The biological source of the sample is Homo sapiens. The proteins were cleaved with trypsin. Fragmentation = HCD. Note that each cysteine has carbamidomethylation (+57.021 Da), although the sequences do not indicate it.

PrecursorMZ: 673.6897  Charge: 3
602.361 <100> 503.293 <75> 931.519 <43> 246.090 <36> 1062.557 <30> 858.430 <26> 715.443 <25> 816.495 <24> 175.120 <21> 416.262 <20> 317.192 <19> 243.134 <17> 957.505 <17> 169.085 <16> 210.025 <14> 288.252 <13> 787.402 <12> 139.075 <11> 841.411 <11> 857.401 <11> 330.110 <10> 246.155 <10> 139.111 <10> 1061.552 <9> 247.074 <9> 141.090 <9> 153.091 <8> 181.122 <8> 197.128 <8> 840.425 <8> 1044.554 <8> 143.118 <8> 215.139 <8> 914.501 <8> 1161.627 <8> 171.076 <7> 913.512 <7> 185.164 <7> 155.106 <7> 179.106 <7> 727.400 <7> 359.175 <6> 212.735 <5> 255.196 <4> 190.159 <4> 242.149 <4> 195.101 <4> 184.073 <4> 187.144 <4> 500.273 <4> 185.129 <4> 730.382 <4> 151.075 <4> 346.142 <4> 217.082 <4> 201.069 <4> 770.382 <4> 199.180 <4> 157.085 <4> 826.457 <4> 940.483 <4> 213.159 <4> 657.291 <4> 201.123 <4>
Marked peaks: y1 175.120 | internal LA 185.129 | internal VL-CO 185.164 | internal TL-CO 187.144 | internal TL-H2O 197.128 | internal IS 201.123 | internal VL 213.159 | internal TL 215.139 | internal SE 217.082 | internal VAA 242.149 | b2 246.090 | y2 246.155 | internal MD 247.074 | y3 317.192 | internal VMD 346.142 | b3 359.175 | y4 416.262 | y5 503.293 | y6 602.361 | b6-NH3 657.291 | y7 715.443 | b7-NH3 770.382 | b7 787.402 | y8 816.495 | b8-H2O 840.425 | b8-NH3 841.411 | b8 858.430 | y9-H2O 913.512 | y9-NH3 914.501 | y9 931.519 | b9-NH3 940.483 | b9 957.505 | y10-H2O 1044.554 | y10 1062.557 | y11 1161.627
Top hit: MNISEVLAVMDTLVSVAAR (confidence 0.99)
Modified residues: none
Formula: C86H151N23O28S2
Monoisotopic mass: 2018.0540 Da
Precursor error: -3.3 ppm
From protein: Zinc finger ZZ-type and EF-hand domain-containing protein 1 (ZZEF1, O43149)
Residues: 924-942
Measured neutral mass: 2018.047 Da